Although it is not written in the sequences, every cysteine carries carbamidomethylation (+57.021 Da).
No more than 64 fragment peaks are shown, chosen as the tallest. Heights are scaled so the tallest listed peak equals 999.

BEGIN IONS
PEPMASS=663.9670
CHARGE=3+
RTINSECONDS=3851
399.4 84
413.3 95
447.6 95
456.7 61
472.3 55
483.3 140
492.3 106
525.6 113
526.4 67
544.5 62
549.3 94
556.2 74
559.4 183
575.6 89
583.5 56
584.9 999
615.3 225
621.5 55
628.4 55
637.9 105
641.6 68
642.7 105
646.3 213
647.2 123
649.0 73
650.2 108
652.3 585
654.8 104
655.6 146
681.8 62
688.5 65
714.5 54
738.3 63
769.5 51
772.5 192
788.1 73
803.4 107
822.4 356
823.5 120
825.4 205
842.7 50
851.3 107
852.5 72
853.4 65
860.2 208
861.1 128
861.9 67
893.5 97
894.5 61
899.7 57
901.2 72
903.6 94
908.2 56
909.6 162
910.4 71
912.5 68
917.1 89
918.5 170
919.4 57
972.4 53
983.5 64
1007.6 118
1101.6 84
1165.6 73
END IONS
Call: HSETCPISANAYDQFNK[Label:13C(6)15N(2)]
Posterior probability: 99%
Other possibilities: -
PTMs: a heavy SILAC label on K17; Calculated monoisotopic mass: 1988.8778 Da; Mass error: +0.7 ppm; Matched intensity: 42%; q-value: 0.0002; Taxon: Staphylococcus aureus
Ions assigned: 544.5 (y4) | 822.4 (y6 +YD) | 893.5 (y7 +A) | 1007.6 (y8 +N) | 1165.6 (y10 +SA) | 583.5 (y10 2+) | 688.5 (y12 2+ +PI) | 615.3 (b5) | 825.4 (b7 +PI) | 413.3 (b7 2+) | 912.5 (b8 +S) | 456.7 (b8 2+) | 983.5 (b9 +A) | 492.3 (b9 2+) | 549.3 (b10 2+ +N) | 584.9 (b11 2+ +A) | 788.1 (b14 2+ +YDQ) | 909.6 (b16-H2O 2+) | 447.6 (b8-H2O 2+ or y7 2+) | 823.5 (y6 iso1) | 894.5 (y7 iso1)

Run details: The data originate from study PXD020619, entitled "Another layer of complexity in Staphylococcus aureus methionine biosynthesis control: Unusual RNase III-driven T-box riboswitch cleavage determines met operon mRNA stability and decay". Origin (species): Staphylococcus aureus subsp. aureus str. Newman. The proteins underwent trypsin digestion. Fragmentation technique: CID. Expect fragment mass errors of up to 0.5 m/z.